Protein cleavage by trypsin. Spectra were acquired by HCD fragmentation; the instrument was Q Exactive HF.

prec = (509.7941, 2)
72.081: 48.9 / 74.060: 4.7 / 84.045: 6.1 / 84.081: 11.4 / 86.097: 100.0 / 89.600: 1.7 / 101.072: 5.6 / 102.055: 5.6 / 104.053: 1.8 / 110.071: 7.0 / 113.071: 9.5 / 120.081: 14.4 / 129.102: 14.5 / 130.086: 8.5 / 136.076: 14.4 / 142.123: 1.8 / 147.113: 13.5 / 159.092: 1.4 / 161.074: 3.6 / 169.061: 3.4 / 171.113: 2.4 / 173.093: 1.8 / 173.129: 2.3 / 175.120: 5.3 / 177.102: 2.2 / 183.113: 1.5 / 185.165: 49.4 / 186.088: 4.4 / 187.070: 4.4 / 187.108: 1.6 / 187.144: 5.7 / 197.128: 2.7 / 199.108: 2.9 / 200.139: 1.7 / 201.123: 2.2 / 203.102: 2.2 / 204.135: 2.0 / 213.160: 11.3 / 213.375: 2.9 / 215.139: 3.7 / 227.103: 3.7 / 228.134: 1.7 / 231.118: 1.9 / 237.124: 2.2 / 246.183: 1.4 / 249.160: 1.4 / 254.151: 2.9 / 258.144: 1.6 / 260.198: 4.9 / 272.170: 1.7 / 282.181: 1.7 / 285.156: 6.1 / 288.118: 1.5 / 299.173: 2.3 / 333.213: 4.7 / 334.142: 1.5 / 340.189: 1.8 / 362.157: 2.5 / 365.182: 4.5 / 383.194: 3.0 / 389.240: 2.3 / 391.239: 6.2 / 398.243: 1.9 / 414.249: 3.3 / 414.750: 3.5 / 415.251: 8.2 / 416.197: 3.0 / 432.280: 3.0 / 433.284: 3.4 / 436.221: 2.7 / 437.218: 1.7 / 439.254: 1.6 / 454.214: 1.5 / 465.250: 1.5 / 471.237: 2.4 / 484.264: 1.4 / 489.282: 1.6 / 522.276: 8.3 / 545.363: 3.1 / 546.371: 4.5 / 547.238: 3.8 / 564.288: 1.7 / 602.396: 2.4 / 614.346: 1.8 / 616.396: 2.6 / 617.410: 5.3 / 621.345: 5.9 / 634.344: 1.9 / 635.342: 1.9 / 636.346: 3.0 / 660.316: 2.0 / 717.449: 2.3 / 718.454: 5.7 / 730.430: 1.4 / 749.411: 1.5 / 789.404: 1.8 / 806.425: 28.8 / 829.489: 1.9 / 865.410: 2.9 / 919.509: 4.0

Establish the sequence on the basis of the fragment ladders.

Since the precursor at m/z 509.7941 has charge 2+, its neutral mass is 1017.574 Da.

The y ions, taken from the C-terminus, build up from water plus a proton (19.018):
y1 147.113: +128.095 = K
y2 260.198: +113.085 = L/I
y3 391.239: +131.041 = M
y4 522.276: +131.037 = M
y5 621.345: +99.069 = V
y6 749.411: +128.066 = Q
y7 806.425: +57.014 = G
y8 919.509: +113.084 = L/I
From: last y ion; to: whole peptide (MH+); difference: 99.07 = V

b ladder from the N-terminus, baseline proton = 1.007:
b2 213.160: +212.153 = a gap, perhaps L/I + V
b4 398.243: +185.083 = a gap, perhaps A + N, or G + Q

Record: peptide VLGQVMMLK, matched; mass 1017.571 Da, calculated. The steps do not tell L from I, so the letters chosen there are not shown by the ladders.

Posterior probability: 0.99
Identified fragments:
| m/z | ion |
|---|---|
| 147.11 | y1 |
| 260.20 | y2 |
| 391.24 | y3 |
| 522.28 | y4 |
| 621.35 | y5 |
| 749.41 | y6 |
| 806.43 | y7 |
| 919.51 | y8 |
| 213.16 | b2 |
| 398.24 | b4 |
| 129.10 | y1-H2O |
| 130.09 | y1-NH3 |
| 789.40 | y7-NH3 |
| 185.17 | a2 |
| 171.11 | internal LG |
| 186.09 | internal GQ |
| 200.14 | internal QV-CO |
| 228.13 | internal QV |
| 231.12 | internal VM |
| 285.16 | internal GQV |
| 299.17 | internal LGQ |
| 362.16 | internal VMM |
| 416.20 | internal GQVM |
| 72.08 | Imm-V |
| 84.05 | Imm-Q-NH3 |
| 84.08 | Imm-K-NH3 |
| 86.10 | Imm-L/I |
| 101.07 | Imm-Q |
| 104.05 | Imm-M |
Likely interfering peptide: EGLTAIVSVK (2+), giving b2 187.07, y2 246.18, y3 333.21, y4 432.28, y5 545.36, y7 717.45